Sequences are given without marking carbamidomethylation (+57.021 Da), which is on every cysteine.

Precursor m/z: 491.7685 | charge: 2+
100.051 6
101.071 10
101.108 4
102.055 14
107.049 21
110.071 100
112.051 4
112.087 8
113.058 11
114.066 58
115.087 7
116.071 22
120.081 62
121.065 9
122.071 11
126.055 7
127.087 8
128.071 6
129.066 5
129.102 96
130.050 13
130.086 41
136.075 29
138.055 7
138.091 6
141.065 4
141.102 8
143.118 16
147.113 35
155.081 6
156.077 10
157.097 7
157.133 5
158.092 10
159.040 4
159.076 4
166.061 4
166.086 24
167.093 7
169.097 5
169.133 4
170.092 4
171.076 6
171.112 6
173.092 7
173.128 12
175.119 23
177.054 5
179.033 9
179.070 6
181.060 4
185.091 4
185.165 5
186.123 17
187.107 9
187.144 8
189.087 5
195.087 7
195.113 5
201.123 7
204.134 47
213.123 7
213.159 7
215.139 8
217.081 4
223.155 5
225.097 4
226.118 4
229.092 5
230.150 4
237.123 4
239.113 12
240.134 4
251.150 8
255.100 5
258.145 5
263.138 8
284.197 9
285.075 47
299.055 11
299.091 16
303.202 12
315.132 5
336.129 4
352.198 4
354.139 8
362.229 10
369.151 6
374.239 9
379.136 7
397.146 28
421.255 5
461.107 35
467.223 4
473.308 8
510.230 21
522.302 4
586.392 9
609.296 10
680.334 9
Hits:
#1 [Carbamyl]-DTHLVAVGK, 75%
Ion assignments: {"K immonium": 101.108, "H immonium": 110.071, "y1-H2O": 129.102, "y1-NH3": 130.086, "y1": 147.113, "b1": 159.040, "y2-H2O": 186.123, "y2-NH3": 187.107, "y2": 204.134, "int. LVA": 284.197, "y3": 303.202, "int. THL": 352.198, "y7++": 362.229, "a3": 369.151, "y4": 374.239, "b3-H2O": 379.136, "b3": 397.146, "int. HLVA": 421.255, "y5": 473.308, "b4": 510.230, "y6": 586.392, "b5": 609.296, "b6": 680.334}

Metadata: Taxon: Rattus norvegicus. The study defines the protein composition of scent marks deposited by female rats and compares it with voided urine and clitoral gland extracts to identify the tissue origin of scent proteins. Samples come from Brown Norway and Wistar Han laboratory females and from wild-caught females, and were analysed by label-free quantitative proteomics. Recorded for this sample: method: nanoLC-MS/MS, data-dependent acquisition, label-free. Proteins were cut into peptides with trypsin.